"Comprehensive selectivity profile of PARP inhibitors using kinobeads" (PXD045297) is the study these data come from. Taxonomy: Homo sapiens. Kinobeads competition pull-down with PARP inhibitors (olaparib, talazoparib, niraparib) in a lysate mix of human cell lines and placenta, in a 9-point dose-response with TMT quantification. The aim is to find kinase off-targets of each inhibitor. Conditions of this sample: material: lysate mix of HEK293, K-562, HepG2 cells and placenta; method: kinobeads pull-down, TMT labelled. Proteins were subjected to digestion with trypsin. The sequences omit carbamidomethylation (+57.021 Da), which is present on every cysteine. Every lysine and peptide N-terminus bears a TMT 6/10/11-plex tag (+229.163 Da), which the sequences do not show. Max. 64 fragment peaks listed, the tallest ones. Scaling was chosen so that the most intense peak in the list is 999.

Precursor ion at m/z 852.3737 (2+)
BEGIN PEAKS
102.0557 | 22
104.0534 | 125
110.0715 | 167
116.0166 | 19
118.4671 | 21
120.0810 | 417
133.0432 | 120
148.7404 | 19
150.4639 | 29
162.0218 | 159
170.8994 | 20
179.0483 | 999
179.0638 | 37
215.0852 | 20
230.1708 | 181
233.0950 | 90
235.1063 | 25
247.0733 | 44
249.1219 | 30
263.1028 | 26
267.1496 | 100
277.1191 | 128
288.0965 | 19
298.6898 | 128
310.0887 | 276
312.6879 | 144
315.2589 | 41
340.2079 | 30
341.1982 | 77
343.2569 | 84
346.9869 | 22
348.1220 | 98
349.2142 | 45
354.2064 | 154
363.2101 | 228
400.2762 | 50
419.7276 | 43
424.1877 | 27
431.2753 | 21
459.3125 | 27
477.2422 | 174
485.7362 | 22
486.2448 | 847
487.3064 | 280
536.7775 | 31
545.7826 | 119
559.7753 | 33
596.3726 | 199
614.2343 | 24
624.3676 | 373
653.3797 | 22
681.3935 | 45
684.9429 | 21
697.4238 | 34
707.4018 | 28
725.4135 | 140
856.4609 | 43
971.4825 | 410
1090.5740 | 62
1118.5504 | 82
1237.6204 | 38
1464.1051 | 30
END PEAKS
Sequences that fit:
* LGSHTMDFFEMC [high]
Mods: only the fixed ones | Elemental formula: C71[13C]4H111N16[15N]O22S3 | Calculated monoisotopic mass: 1702.7356 Da | Mass error: -1.6 ppm | Protein: 5'-AMP-activated protein kinase catalytic subunit alpha-2 (PRKAA2, P54646) | Precursor neutral mass: 1702.733 Da | Cleavage: one end was not made by the enzyme
Peaks accounted for: {"imm E": 102.0557, "imm M": 104.0534, "imm H": 110.0715, "imm F": 120.0810, "imm C(cam)": 133.0432, "y(1)": 179.0483, "int. TM-H2O": 215.0852, "tag ion": 230.1708, "int. TM": 233.0950, "int. DF-CO": 235.1063, "int. MD": 247.0733, "int. FE-CO": 249.1219, "int. DF": 263.1028, "int. FE": 277.1191, "y(2)": 310.0887, "a(1)": 315.2589, "b(1)": 343.2569, "int. TMD": 348.1220, "b(2)": 400.2762, "b(6)-H2O++": 419.7276, "int. FFE": 424.1877, "a(3)": 459.3125, "b(7)-H2O++": 477.2422, "b(7)++": 486.2448, "b(3)": 487.3064, "b(8)++": 559.7753, "a(4)": 596.3726, "b(4)": 624.3676, "a(5)": 697.4238, "b(5)-H2O": 707.4018, "b(5)": 725.4135, "b(6)": 856.4609, "b(7)": 971.4825, "b(8)": 1118.5504}